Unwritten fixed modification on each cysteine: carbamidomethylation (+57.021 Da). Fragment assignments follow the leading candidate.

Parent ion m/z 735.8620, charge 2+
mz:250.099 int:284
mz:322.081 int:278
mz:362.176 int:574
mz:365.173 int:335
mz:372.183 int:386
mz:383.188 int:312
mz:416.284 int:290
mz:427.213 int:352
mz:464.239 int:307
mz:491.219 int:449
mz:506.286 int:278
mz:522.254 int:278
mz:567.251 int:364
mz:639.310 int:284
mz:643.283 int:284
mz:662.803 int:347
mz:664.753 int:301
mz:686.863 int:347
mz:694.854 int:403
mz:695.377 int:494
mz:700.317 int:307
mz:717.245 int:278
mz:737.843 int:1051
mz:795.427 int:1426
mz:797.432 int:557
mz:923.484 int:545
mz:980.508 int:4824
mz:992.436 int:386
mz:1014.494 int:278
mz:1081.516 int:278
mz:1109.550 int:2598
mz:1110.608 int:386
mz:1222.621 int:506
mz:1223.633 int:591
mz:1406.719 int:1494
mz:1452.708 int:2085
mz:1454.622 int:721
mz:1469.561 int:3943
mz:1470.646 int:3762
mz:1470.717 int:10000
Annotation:
y4 416.284
y7 795.427
y8 923.484
y9 980.508
y10 1109.550
b3 362.176
b4 491.219
parent 1470.717
Proposed sequence: M[Oxidation]TIEGQTYDGIVK [0.99]
Mods: oxidation on M1 | Elemental formula: C63H103N15O23S | Calculated mass: 1469.7072 Da | Precursor mass error: +1.5 ppm | Explained intensity: 48% | Cleavages seen: 5 of 12 | Neutral mass: 1469.709 Da | Stretches of unproven order: M1-I3, T7-D9, G10-K13

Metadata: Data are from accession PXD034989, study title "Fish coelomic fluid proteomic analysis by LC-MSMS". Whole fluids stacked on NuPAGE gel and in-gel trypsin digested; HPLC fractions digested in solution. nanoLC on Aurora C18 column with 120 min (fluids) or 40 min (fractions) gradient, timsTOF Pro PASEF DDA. Recorded for this sample: organism: Oncorhynchus mykiss. The proteins were cleaved with trypsin. Acquisition was done on timsTOF Pro.